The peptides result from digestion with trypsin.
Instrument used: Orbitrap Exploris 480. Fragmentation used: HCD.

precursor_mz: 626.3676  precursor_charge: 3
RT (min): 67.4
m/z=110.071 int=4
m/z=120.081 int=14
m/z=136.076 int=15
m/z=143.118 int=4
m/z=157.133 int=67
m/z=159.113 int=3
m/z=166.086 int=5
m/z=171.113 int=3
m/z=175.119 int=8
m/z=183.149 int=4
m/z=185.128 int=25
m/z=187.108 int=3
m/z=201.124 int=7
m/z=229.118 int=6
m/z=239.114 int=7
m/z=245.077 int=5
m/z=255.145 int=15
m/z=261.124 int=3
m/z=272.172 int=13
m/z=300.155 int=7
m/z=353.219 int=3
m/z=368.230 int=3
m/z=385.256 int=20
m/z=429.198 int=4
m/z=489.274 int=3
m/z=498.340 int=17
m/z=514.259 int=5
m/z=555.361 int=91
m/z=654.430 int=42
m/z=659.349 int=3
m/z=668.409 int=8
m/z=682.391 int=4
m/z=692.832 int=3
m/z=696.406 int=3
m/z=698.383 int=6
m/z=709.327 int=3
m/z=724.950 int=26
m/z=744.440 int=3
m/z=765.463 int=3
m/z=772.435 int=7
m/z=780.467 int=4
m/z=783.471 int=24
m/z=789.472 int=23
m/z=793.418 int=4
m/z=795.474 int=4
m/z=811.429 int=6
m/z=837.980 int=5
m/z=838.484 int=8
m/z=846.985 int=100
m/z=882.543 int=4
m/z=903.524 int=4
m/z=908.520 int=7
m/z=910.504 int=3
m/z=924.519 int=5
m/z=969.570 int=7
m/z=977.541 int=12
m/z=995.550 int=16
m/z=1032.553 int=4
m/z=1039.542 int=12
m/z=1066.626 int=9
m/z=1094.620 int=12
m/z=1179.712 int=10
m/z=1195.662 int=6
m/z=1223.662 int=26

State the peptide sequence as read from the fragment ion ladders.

The precursor's neutral mass is 1876.081 Da, given m/z 626.3676 and charge 3+.

Take water plus a proton (19.018) as the start and read the y series from the C-terminus:
y1 175.119: +156.101 = R
y2 272.172: +97.053 = P
y3 385.256: +113.084 = L/I
y4 498.340: +113.084 = L/I
y5 555.361: +57.021 = G
y6 654.430: +99.069 = V
y7 783.471: +129.041 = E
y8 882.543: +99.072 = V
y9 969.570: +87.027 = S
y11 1179.712: +210.142 = possibly L/I + P (order not shown)
Step from the last y ion to MH+: 697.38 = a gap of unknown composition

b ions in order from the N-terminus, measured from a proton (1.007):
b2 185.128: +184.121 = possibly A + L/I (order not shown)
b3 300.155: +115.027 = D
b4 429.198: +129.043 = E
b6 698.383: +269.185 = possibly L/I + R (order not shown)
b8 908.520: +210.137 = possibly L/I + P (order not shown)
b9 995.550: +87.030 = S
b10 1094.620: +99.070 = V
b11 1223.662: +129.042 = E

From these steps alone: [184.121 Da]DE[269.185 Da][210.137 Da]SVEVGLLPR. L is written for L/I.

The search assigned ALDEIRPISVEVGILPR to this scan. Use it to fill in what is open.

AL weighs 184.121, for the gap of 184.121.
IR weighs 269.185, for the gap of 269.185.
PI weighs 210.137, for the gap of 210.137.
The whole peptide comes to 1876.078 Da, against 1876.081 measured.

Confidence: 0.99
Ion assignments: {"y1": 175.119, "y2": 272.172, "y3": 385.256, "y4": 498.340, "y5": 555.361, "y6": 654.430, "y7": 783.471, "y8": 882.543, "y9": 969.570, "y11": 1179.712, "y12^2": 668.409, "y13^2": 724.950, "y14^2": 789.472, "y15^2": 846.985, "y16^2": 903.524, "b2": 185.128, "b3": 300.155, "b4": 429.198, "b6": 698.383, "b8": 908.520, "b9": 995.550, "b10": 1094.620, "b11": 1223.662, "y2-NH3": 255.145, "y3-NH3": 368.230, "y7-H2O": 765.463, "y14-H2O^2": 780.467, "y15-H2O^2": 837.980, "b9-H2O": 977.541, "b9-H2O^2": 489.274, "a2": 157.133, "a10": 1066.626, "a11": 1195.662, "internal GI-CO": 143.118, "internal SV-CO": 159.113, "internal GI": 171.113, "internal SV": 187.108, "internal IS": 201.124, "internal LD": 229.118, "internal DE": 245.077, "internal DEIR": 514.259, "y15-H2O^2 13C": 838.484}